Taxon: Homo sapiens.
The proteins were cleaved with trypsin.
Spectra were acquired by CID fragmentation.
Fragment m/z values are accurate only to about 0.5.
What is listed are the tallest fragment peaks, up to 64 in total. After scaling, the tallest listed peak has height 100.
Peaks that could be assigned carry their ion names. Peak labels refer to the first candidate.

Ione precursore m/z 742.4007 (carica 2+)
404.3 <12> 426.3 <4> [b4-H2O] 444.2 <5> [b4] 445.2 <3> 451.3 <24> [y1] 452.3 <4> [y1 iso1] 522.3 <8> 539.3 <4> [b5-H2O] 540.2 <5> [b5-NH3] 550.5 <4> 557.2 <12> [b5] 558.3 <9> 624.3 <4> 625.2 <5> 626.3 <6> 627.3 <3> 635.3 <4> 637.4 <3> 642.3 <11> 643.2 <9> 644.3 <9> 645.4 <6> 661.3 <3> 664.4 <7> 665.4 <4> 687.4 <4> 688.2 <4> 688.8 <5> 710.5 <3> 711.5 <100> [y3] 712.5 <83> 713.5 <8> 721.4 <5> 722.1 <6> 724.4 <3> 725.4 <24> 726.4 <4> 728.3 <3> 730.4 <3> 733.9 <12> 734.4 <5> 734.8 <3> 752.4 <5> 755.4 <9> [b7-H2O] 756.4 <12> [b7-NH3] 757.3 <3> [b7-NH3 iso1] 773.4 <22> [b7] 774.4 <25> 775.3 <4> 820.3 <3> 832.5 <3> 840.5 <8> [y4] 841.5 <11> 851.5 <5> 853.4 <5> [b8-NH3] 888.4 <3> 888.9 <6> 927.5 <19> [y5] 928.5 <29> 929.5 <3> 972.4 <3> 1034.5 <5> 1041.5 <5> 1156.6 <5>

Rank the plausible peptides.
SQLDISEPYK(+304.21), probability 99%